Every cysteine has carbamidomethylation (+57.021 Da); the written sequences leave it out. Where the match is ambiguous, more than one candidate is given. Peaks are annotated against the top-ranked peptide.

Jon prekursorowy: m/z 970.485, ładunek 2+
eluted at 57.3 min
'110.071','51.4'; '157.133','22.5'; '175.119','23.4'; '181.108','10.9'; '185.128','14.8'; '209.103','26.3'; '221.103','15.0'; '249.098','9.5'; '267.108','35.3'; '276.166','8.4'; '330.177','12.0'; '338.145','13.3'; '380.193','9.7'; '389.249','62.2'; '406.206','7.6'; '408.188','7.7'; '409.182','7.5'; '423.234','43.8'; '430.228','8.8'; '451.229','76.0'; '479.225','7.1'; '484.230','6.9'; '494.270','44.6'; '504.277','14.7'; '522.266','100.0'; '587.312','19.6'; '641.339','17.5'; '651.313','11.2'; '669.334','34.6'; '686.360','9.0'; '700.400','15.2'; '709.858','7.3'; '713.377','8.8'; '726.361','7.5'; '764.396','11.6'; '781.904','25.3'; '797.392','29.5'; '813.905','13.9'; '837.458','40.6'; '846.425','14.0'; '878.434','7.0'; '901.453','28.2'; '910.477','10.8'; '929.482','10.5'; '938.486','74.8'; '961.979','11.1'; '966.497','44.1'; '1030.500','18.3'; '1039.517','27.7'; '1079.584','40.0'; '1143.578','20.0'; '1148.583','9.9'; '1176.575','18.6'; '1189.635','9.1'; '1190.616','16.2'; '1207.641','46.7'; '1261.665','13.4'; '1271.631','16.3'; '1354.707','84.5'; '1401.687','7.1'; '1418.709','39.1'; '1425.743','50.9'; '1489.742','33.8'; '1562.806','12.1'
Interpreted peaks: 175.12 [y(1)] | 276.17 [y(2)] | 389.25 [y(3)] | 504.28 [y(4)] | 651.31 [y(5)] | 764.40 [y(6)] | 901.45 [y(7)] | 1030.50 [y(8)] | 1143.58 [y(9)] | 1271.63 [y(10)] | 1418.71 [y(11)] | 709.86 [y(11)++] | 1489.74 [y(12)] | 813.91 [y(13)++] | 185.13 [b(2)] | 451.23 [b(4)] | 522.27 [b(5)] | 669.33 [b(6)] | 797.39 [b(7)] | 910.48 [b(8)] | 1039.52 [b(9)] | 1176.58 [b(10)] | 587.31 [y(5)-CH4SO] | 700.40 [y(6)-CH4SO] | 837.46 [y(7)-CH4SO] | 966.50 [y(8)-CH4SO] | 1079.58 [y(9)-CH4SO] | 1207.64 [y(10)-CH4SO] | 1354.71 [y(11)-CH4SO] | 1401.69 [y(11)-NH3] | 1425.74 [y(12)-CH4SO] | 1562.81 [y(13)-CH4SO] | 781.90 [y(13)-CH4SO++] | 157.13 [a(2)] | 423.23 [a(4)] | 494.27 [a(5)] | 641.34 [a(6)] | 1148.58 [a(10)] | 938.49 [p-CH4SO++] | 961.98 [p-NH3++] | 181.11 [int. HA-CO] | 209.10 [int. HA] | 249.10 [int. EH-H2O] | 267.11 [int. EH] | 338.15 [int. EHA] | 380.19 [int. LEH] | 484.23 [int. HAFQ] | 110.07 [Imm-H]
Proposed peptide: ALEHAFQLEHIM[+15.9949]DLTR, secure
Molecular formula: C85H134N24O26S | Share of listed intensity explained: 90% | Neutral mass: 1938.955 Da | Residues whose order the peaks leave open: A1-L2

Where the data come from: Sample origin: Homo sapiens. The sample: clinical group: histologically normal; time: adult; material: frontal cortex; extract: basic reversed-phase peptide fractionation; method: basic reversed-phase fractionation, LTQ Orbitrap Elite; fraction: 07. The enzyme used for digestion was trypsin. For these spectra the fragmentation method was HCD.